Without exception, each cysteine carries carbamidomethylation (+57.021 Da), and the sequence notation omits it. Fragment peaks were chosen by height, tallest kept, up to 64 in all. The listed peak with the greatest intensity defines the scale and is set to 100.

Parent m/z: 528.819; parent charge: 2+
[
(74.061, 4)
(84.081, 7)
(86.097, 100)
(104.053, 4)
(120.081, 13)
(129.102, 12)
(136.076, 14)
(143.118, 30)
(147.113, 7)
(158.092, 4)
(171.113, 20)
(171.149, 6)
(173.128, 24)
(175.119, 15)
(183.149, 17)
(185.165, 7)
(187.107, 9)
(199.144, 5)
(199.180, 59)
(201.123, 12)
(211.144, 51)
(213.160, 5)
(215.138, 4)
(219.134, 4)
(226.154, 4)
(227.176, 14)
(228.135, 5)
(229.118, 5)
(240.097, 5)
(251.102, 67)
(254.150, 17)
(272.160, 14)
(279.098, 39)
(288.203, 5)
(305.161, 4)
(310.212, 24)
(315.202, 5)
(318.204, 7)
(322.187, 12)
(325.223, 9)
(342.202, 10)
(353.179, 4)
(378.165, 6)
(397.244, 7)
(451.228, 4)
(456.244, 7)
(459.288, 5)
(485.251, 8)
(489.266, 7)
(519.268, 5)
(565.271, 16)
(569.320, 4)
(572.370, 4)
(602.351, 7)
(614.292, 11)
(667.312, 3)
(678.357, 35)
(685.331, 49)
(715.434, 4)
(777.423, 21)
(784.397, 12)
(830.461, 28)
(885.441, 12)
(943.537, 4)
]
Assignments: 84.081 is imm(K-NH3) | 86.097 is imm(L/I) | 129.102 is y_1-H2O | 147.113 is y_1 | 199.180 is a_2 | 227.176 is b_2 | 342.202 is b_3 | 456.244 is int. DIIN | 489.266 is y_4 | 602.351 is y_5 | 715.434 is y_6 | 830.461 is y_7 | 943.537 is y_8
Shortlist: {"IIDIINVEK": 0.99}
Modified residues: none
Molecular formula: C48H85N11O15
Theoretical neutral mass: 1055.6227 Da
Explained intensity: 28%
Bond coverage: 6 of 8
Source protein: RNA helicase (PSYICH_LOCUS8010, A0A9P0CRX5)
Position in protein: 593-601
Protein's organism: Psylliodes chrysocephalus
Measured neutral mass: 1055.623 Da
Order taken from the database: N6-E8
Probably co-isolated: DYVLNEFR (2+), giving 175.119 is y_1 | 279.098 is b_2 | 322.187 is y_2 | 378.165 is b_3 | 451.228 is y_3 | 565.271 is y_4 | 678.357 is y_5 | 777.423 is y_6

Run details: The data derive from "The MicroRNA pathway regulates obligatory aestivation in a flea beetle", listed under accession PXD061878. The specimen is from Psylliodes chrysocephalus. The sample: material: whole body, adult females (pool of 4). The digesting enzyme was trypsin. Instrument: Q Exactive, HCD.